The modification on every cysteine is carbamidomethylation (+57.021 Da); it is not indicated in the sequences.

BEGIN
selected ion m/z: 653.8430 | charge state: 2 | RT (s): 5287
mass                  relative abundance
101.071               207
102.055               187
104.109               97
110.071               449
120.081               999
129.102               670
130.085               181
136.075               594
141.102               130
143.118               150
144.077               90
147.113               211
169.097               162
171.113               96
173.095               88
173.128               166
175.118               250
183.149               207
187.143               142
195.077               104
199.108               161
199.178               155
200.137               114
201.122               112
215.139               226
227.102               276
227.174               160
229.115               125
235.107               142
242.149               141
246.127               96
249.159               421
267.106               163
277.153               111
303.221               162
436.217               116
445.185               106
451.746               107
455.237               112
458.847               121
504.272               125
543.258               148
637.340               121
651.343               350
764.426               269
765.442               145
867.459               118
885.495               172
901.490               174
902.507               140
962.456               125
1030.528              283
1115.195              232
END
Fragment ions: 175.118 (y1), 504.272 (y4), 651.343 (y5), 764.426 (y6), 901.490 (y7), 1030.528 (y8), 277.153 (b2), 543.258 (b4), 249.159 (a2), 102.055 (Imm-E), 110.071 (Imm-H), 120.081 (Imm-F), 136.075 (Imm-Y)
Peptide call: YIEHIFEISR
Probability correct: 0.99
Formula: C61H91N15O17 | Calculated monoisotopic mass: 1305.6717 Da | Error: -0.2 ppm | Matched intensity: 41% | Cleavages seen: 6 of 9 | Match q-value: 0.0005 | Source protein: Astrocytic phosphoprotein PEA-15 (PEA15, Q15121) | Location: 62-71 | Taxon: Homo sapiens | Neutral mass: 1305.671 Da | Specificity: one end was not made by the enzyme | Stretches of unproven order: Y1-I2, E7-S9

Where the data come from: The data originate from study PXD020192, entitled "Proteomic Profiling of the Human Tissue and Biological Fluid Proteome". Sample origin: Homo sapiens. The proteins were cleaved with trypsin. Note that the data were acquired on Q Exactive HF with HCD fragmentation.